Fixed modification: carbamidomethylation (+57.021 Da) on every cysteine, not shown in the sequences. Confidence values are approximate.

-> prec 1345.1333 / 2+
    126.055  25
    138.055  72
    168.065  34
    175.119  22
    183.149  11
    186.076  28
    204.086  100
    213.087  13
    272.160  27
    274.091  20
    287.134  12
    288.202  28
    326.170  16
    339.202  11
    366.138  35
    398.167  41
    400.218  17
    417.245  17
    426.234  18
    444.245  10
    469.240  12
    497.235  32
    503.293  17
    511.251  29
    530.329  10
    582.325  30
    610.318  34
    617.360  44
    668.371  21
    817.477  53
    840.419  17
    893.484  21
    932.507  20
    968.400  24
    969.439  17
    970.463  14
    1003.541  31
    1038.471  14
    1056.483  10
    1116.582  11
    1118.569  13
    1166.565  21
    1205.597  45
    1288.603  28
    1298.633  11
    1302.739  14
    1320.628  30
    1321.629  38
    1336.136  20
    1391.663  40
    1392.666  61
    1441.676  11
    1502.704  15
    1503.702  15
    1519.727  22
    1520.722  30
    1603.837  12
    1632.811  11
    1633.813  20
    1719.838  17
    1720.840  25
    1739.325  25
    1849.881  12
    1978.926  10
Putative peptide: LPDGQVTEESLQ[Deamidated]ADSDADSISLELR, probability 0.85
Modifications: deamidation on Q12; Chemical formula: C111H181N29O48; Share of listed intensity explained: 57%; Bond coverage: 21 of 24; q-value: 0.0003; Neutral mass: 2688.252 Da
What each peak is:
    126.055  25 = unassigned
    138.055  72 = unassigned
    168.065  34 = unassigned
    175.119  22 = y1
    183.149  11 = a2
    186.076  28 = unassigned
    204.086  100 = unassigned
    213.087  13 = internal PD
    272.160  27 = unassigned
    274.091  20 = unassigned
    287.134  12 = unassigned
    288.202  28 = y2
    326.170  16 = b3
    339.202  11 = unassigned
    366.138  35 = unassigned
    398.167  41 = internal PDGQ
    400.218  17 = y3-NH3
    417.245  17 = y3
    426.234  18 = unassigned
    444.245  10 = unassigned
    469.240  12 = unassigned
    497.235  32 = internal PDGQV
    503.293  17 = unassigned
    511.251  29 = b5
    530.329  10 = y4
    582.325  30 = a6
    610.318  34 = b6
    617.360  44 = y5
    668.371  21 = unassigned
    817.477  53 = y7
    840.419  17 = b8
    893.484  21 = unassigned
    932.507  20 = y8
    968.400  24 = unassigned
    969.439  17 = b9
    970.463  14 = unassigned
    1003.541  31 = y9
    1038.471  14 = b10-H2O
    1056.483  10 = b10
    1116.582  11 = unassigned
    1118.569  13 = y10
    1166.565  21 = unassigned
    1205.597  45 = y11
    1288.603  28 = y24++
    1298.633  11 = unassigned
    1302.739  14 = unassigned
    1320.628  30 = y12
    1321.629  38 = y12 13C
    1336.136  20 = precursor-H2O++
    1391.663  40 = y13
    1392.666  61 = y13 13C
    1441.676  11 = unassigned
    1502.704  15 = y14-H2O
    1503.702  15 = y14-H2O 13C
    1519.727  22 = unassigned
    1520.722  30 = y14
    1603.837  12 = unassigned
    1632.811  11 = unassigned
    1633.813  20 = unassigned
    1719.838  17 = unassigned
    1720.840  25 = y16
    1739.325  25 = unassigned
    1849.881  12 = y17
    1978.926  10 = y18

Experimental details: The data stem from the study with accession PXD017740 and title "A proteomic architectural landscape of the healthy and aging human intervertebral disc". Origin (species): Homo sapiens. The sample: material: intervertebral disc; extract: 4M guanidine hydrochloride extract, tryptic peptides; fraction: high pH reversed-phase fraction 2. Protease used: trypsin. Fragmentation by HCD; spectra measured on Orbitrap Fusion Lumos.